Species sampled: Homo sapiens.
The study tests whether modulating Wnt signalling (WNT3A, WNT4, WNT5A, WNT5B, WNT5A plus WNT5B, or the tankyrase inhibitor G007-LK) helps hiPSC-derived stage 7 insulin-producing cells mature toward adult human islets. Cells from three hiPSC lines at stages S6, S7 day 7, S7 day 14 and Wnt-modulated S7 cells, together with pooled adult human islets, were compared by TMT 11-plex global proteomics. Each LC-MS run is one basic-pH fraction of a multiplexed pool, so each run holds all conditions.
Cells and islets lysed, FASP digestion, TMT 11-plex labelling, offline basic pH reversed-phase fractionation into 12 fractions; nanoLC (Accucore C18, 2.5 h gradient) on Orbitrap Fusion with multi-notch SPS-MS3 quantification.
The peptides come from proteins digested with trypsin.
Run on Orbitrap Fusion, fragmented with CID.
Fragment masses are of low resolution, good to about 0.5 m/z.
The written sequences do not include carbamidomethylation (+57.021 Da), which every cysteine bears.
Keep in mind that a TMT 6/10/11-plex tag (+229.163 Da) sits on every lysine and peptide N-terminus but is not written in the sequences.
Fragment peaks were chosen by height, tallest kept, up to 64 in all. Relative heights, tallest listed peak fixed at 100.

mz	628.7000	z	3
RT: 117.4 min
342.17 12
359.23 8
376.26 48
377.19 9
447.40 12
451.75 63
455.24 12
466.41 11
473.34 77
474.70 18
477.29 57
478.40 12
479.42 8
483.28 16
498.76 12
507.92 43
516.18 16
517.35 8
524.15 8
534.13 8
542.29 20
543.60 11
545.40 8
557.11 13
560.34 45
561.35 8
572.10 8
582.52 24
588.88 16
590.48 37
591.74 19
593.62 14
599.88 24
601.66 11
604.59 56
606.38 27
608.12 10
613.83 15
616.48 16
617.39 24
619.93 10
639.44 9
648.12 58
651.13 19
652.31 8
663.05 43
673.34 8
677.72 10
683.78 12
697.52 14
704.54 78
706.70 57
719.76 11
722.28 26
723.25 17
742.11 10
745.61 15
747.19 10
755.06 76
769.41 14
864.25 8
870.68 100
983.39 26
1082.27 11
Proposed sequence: TLGQLQPDELSPK, probability 0.99
PTMs: only the fixed ones; Elemental formula: C78[13C]8H144N18[15N]2O26; Precursor mass error: +0.6 ppm; Explained intensity: 41%; Bond coverage: 6 of 12; Neutral mass: 1883.078 Da
Identified fragments: 359.23 y1-17; 376.26 y1; 377.19 y1 13C; 455.24 y2-18; 473.34 y2; 483.28 b3-18; 507.92 y7(2+); 542.29 y3-18 or b8(2+); 560.34 y3; 561.35 y3 13C; 572.10 y8(2+); 606.38 b9(2+); 663.05 b10(2+); 673.34 y4; 697.52 b11-18(2+); 706.70 b11(2+); 755.06 b12(2+); 870.68 b6